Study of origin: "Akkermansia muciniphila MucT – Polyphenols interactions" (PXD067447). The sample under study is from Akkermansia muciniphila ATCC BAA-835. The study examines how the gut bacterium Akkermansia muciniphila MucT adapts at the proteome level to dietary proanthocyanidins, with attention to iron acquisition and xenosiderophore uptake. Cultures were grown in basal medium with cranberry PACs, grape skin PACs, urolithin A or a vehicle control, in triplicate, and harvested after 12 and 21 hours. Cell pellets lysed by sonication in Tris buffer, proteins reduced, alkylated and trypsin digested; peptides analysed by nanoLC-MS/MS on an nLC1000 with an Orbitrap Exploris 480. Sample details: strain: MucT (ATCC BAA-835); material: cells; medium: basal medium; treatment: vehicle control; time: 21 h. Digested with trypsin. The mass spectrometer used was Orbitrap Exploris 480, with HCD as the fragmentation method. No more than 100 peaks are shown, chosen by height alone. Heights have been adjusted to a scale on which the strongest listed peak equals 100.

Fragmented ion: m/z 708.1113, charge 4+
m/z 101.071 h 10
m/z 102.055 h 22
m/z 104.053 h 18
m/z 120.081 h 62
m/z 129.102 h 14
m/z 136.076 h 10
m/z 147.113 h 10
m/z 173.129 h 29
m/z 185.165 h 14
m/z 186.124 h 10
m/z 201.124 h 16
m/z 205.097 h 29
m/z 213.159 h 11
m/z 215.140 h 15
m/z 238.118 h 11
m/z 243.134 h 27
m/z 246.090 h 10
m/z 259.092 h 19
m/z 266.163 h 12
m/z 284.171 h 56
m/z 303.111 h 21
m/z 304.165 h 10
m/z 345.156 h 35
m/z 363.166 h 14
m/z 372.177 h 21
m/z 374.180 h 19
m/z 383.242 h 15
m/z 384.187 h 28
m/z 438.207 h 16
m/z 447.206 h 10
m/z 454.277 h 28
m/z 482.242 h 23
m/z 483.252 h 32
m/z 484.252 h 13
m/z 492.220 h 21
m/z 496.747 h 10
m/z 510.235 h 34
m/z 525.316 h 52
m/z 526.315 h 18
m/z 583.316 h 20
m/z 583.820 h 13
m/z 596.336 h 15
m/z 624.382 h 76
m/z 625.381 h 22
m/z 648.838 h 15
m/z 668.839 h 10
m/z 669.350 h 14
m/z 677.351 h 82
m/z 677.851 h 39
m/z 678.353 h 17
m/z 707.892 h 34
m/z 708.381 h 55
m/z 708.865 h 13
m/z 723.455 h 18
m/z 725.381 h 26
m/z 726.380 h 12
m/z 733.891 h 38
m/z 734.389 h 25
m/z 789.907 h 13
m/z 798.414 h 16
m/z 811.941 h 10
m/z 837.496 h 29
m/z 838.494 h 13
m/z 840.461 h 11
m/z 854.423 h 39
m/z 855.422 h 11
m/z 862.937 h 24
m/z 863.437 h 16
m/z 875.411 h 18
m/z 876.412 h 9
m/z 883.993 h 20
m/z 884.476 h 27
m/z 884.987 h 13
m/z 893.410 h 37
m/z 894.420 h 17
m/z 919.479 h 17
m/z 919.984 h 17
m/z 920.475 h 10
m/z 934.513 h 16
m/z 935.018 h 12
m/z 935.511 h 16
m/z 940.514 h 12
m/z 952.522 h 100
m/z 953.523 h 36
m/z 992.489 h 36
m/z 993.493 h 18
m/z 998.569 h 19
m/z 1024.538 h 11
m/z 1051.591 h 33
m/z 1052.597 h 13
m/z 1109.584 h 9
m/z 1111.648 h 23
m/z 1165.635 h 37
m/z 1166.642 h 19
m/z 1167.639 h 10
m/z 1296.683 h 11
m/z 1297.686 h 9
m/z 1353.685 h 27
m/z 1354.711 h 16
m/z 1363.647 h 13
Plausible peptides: {"FGFSAPGTQVLEELGMNVDNVVAAVHK": "99%"}
PTMs: none
Theoretical neutral mass: 2828.4167 Da
Bond coverage: 20 of 26
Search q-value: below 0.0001
Measured neutral mass: 2828.416 Da
Residues the ladder does not order: F1-G2, F3-A5, P6-Q9
Peak assignments:
101.071	Imm-Q
102.055	Imm-E
104.053	Imm-M
120.081	Imm-F
129.102	y1-H2O
147.113	y1
185.165	int. VL-CO
205.097	b2
213.159	int. VL
215.140	int. LE-CO
243.134	int. LE
246.090	int. MN
259.092	int. EE
266.163	y2-H2O
284.171	y2
303.111	int. GMN
363.166	int. GFSA
372.177	int. LEE
383.242	y3
384.187	int. PGTQ
454.277	y4
482.242	a5
492.220	b5-H2O
510.235	b5
525.316	y5
526.315	y5+i
583.316	y11(2+)
583.820	y11(2+)+i
596.336	int. PGTQVL
624.382	y6
625.381	y6+i
648.838	y12(2+)
668.839	y13-NH3(2+)
677.351	y13(2+)
677.851	y13(2+)+i
678.353	y13(2+)+2i
723.455	y7
725.381	y14-NH3(2+)
733.891	y14(2+)
734.389	y14(2+)+i
789.907	y15-NH3(2+)
798.414	y15(2+)
837.496	y8
838.494	y8+i
854.423	y16-NH3(2+)
862.937	y16(2+)
863.437	y16(2+)+i
875.411	b9-H2O
876.412	b9-H2O+i
893.410	b9
894.420	b9+i
919.479	y17(2+)
919.984	y17(2+)+i
934.513	y9-H2O
935.511	y9-H2O+i
952.522	y9
953.523	y9+i
992.489	b10
993.493	b10+i
1024.538	y19-NH3(2+)
1051.591	y10
1052.597	y10+i
1165.635	y11
1166.642	y11+i
1167.639	y11+2i
1296.683	y12
1297.686	y12+i
1353.685	y13
1363.647	b13